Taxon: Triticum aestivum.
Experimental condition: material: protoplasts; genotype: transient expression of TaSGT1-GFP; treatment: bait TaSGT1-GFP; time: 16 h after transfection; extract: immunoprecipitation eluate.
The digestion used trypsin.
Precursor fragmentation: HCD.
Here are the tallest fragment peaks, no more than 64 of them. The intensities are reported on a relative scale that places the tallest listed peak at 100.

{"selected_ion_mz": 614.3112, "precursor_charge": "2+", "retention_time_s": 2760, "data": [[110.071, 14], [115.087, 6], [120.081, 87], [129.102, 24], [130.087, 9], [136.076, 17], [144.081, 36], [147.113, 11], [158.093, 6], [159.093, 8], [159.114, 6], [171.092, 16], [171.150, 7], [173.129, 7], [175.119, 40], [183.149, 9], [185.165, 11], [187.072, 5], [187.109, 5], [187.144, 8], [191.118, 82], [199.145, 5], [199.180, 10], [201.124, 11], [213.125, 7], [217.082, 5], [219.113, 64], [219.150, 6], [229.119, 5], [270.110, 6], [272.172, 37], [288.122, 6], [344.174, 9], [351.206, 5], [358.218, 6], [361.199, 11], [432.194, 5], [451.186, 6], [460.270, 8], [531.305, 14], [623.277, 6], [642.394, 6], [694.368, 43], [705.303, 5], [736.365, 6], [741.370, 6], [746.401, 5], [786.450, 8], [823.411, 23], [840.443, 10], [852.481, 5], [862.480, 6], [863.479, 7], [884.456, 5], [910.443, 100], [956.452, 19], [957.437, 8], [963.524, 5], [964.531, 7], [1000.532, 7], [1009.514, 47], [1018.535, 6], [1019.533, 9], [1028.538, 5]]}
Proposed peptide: AFVSEYAVWR (very high, 99%)
Modifications: none; Elemental formula: C59H82N14O15; Precursor mass error: -0.5 ppm; Intensity explained: 58%; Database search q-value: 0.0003; Measured neutral mass: 1226.608 Da
What each peak is:
F immonium	120.08
Y immonium	136.08
y1-NH3+	158.09
W immonium	159.09
VS-CO internal	159.11
y1+	175.12
VS internal	187.11
a2+	191.12
SE internal	217.08
b2+	219.11
y2-NH3+	344.17
y2+	361.20
SEYA internal	451.19
y3+	460.27
y4+	531.31
y5+	694.37
y6+	823.41
y7+	910.44
y8+	1009.51